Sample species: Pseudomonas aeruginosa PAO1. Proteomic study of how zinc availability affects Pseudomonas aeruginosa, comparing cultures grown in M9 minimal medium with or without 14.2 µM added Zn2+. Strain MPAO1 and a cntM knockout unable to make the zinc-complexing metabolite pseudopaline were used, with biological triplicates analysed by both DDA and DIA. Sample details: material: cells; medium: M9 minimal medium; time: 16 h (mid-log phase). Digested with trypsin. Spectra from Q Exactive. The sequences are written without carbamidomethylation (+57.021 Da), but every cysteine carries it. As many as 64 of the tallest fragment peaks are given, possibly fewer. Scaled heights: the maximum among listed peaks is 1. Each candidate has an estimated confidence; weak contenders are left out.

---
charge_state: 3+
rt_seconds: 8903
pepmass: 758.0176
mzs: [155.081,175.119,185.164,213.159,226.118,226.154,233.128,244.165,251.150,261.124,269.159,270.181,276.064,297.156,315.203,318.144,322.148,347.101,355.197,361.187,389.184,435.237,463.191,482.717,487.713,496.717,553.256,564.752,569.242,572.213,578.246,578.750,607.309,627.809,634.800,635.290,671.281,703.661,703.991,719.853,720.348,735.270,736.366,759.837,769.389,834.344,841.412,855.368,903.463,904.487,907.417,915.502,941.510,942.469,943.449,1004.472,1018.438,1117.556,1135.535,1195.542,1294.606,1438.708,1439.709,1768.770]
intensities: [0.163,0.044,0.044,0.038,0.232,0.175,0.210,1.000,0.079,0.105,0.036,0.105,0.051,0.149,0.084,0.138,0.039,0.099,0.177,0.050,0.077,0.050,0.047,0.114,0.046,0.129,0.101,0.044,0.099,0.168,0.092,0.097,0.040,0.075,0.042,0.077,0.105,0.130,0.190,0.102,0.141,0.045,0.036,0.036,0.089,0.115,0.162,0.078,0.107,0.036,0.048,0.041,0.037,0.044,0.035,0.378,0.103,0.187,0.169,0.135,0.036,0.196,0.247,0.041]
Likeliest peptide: YPGAACDVPSHLYSFSFEPK
Probability: 99%
Alternative assignments: n/a
Monoisotopic mass: 2271.0307 Da
Precursor error: +0.1 ppm
Protein: Probable flavin-binding monooxygenase (PA2097, Q9I218)
Protein positions: 55-74
Peak assignments: 155.081 [internal PG], 226.118 [internal PGA], 226.154 [y2-H2O+], 233.128 [a2+], 244.165 [y2+], 251.150 [internal HL], 261.124 [b2+], 276.064 [internal CD], 297.156 [internal PGAA], 318.144 [b3+], 347.101 [internal ACD], 355.197 [y3-H2O+], 361.187 [a4+], 389.184 [b4+], 435.237 [internal PSHL], 569.242 [b11-H2O++], 572.213 [internal PGAACD], 578.246 [b11++], 578.750 [b11++ iso1], 607.309 [y5+], 627.809 [y10++], 703.661 [y19+++], 703.991 [y19+++ iso1], 719.853 [y12++], 720.348 [y12++ iso1], 735.270 [b7+], 736.366 [y6-H2O+], 759.837 [b14++], 769.389 [y13++], 834.344 [b8+], 841.412 [y7+], 1004.472 [y8+], 1018.438 [b10+], 1117.556 [y9+], 1438.708 [y12+], 1439.709 [y12+ iso1]